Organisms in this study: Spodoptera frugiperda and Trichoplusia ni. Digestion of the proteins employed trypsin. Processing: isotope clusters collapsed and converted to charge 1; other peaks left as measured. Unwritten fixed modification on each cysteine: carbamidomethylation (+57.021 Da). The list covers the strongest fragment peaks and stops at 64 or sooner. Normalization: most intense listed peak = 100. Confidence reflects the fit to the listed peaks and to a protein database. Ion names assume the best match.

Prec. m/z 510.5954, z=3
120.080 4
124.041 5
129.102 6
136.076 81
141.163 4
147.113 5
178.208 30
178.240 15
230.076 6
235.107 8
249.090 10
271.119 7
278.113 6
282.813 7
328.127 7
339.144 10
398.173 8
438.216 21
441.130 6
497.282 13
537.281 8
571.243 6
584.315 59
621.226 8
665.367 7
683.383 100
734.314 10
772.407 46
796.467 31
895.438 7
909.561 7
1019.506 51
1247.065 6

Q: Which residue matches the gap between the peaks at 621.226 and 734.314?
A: For a gap of 113.088, the match is leucine or isoleucine (L/I), with residue mass 113.084.

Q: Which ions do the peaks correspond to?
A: 129.10 (y1-H2O) | 136.08 (Y immonium) | 147.11 (y1) | 230.08 (int(ND)) | 278.11 (b2) | 339.14 (int(SNH)) | 497.28 (y4) | 584.32 (y5) | 621.23 (b5) | 665.37 (y6-H2O) | 683.38 (y6) | 734.31 (b6) | 796.47 (y7)

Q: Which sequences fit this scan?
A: YNNDNLLVSNHVK - 99%

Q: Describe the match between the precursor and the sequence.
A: Theoretical m/z = 510.5951, thus error = +0.6 ppm.

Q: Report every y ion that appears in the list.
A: y1, y4, y5, y6 and y7.

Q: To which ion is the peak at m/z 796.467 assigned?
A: Identity of m/z 796.467: y7 - the last 7 residues (LVSNHVK), charge 1+.